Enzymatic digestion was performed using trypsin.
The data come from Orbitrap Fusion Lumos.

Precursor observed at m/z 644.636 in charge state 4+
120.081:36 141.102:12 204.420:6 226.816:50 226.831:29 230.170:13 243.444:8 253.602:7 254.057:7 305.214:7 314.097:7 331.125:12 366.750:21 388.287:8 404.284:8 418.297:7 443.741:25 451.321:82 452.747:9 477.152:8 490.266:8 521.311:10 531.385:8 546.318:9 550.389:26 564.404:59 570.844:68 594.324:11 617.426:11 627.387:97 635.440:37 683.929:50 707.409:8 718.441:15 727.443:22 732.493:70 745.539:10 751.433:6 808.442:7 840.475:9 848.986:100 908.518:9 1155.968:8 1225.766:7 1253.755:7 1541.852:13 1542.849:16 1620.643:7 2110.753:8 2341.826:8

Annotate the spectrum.
120.081 imm. F; 305.214 tag ion; 331.125 internal SQD; 366.750 y4^2; 451.321 y1; 521.311 b7^2; 564.404 y2; 570.844 b8^2; 617.426 y3-H2O; 627.387 b9^2; 635.440 y3; 683.929 b10^2; 727.443 b11^2; 732.493 y4; 840.475 b13-NH3^2; 848.986 b13^2; 1225.766 a9; 1253.755 b9

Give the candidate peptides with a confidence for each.
[TMTpro]-GARPQNLVLLSQDFPALK[TMTpro]
P(correct): 99%